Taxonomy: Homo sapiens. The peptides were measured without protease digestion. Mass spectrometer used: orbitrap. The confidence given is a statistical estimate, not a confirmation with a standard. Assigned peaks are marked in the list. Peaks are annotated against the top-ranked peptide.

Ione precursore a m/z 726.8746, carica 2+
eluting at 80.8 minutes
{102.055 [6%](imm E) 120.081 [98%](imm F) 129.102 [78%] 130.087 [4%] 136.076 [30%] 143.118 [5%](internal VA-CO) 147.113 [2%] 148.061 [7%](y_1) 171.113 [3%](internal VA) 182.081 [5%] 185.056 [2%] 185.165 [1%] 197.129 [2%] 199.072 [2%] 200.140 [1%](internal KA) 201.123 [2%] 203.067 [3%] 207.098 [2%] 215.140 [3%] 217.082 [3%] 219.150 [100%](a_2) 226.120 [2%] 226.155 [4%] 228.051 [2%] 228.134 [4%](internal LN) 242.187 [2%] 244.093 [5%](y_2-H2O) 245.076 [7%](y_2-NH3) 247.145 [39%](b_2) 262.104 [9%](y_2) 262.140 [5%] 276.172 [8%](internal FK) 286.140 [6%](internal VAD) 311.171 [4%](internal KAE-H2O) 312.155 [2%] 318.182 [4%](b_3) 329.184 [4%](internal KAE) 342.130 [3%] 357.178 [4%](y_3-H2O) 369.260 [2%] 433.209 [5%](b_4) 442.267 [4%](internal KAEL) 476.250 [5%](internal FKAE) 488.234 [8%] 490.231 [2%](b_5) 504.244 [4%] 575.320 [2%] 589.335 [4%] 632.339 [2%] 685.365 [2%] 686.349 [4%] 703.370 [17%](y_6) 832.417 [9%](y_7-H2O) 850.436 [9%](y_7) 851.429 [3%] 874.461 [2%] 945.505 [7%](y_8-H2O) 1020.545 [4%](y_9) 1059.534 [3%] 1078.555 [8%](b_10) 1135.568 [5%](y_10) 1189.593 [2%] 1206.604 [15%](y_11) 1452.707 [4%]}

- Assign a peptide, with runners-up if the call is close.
  FVADGIFKAELNE (prob. 0.99)

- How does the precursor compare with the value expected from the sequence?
  Expected m/z 726.8721; deviation +3.4 ppm.

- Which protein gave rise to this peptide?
  Small ribosomal subunit protein uS3 (RPS3, P23396), residues 11 to 23.

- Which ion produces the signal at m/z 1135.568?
  mz=1135.568; ion=y_10; description=the last 10 residues (DGIFKAELNE), charge 1+